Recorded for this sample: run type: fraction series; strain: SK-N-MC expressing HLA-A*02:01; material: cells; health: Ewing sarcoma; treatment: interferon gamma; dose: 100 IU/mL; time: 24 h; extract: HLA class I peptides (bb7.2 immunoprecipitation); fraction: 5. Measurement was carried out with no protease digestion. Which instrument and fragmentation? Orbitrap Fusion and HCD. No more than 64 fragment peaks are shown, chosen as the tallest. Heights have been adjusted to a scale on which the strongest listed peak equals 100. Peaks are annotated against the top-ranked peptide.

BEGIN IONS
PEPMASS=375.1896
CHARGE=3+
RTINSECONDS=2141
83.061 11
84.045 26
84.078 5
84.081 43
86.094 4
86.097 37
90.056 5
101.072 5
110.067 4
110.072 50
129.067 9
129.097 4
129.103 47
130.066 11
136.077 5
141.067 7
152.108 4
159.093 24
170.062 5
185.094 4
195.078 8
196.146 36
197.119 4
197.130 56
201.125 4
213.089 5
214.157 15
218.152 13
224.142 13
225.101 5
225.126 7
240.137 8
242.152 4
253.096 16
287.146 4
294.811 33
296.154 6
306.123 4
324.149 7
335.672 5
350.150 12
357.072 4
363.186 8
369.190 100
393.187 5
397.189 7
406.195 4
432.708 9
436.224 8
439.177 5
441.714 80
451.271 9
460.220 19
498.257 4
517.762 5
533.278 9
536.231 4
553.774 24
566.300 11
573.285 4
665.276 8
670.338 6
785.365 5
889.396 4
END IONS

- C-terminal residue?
  Alanine, A.

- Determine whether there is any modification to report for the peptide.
  No reportable modification.

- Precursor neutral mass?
  1122.547 Da, calculated as (m/z − 1.00728) × 3.

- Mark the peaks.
  90.056,y1
218.152,y2
533.278,y4
670.338,y5
335.672,y5^2+
785.365,y6
393.187,y6^2+
441.714,y7^2+
294.811,y7^3+
498.257,y8^2+
242.152,b2
296.154,b5^2+
517.762,b8^2+
201.125,y2-NH3
432.708,y7-H2O^2+
224.142,b2-H2O
225.126,b2-NH3
436.224,b4-H2O
573.285,b5-H2O
287.146,b5-H2O^2+
889.396,b7-NH3
101.072,a1
214.157,a2
369.190,precursor-H2O^3+
185.094,internal-PD-CO
213.089,internal-PD
225.101,internal-DH-CO
253.096,internal-DH
324.149,internal-HW
350.150,internal-PDH
439.177,internal-DHW
536.231,internal-PDHW
665.276,internal-PDHWE
84.045,immonium E-H2O
84.081,immonium K-NH3
86.097,immonium L/I
110.072,immonium H
159.093,immonium W

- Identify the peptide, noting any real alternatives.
  QLPDHWEKA
How sure: near certain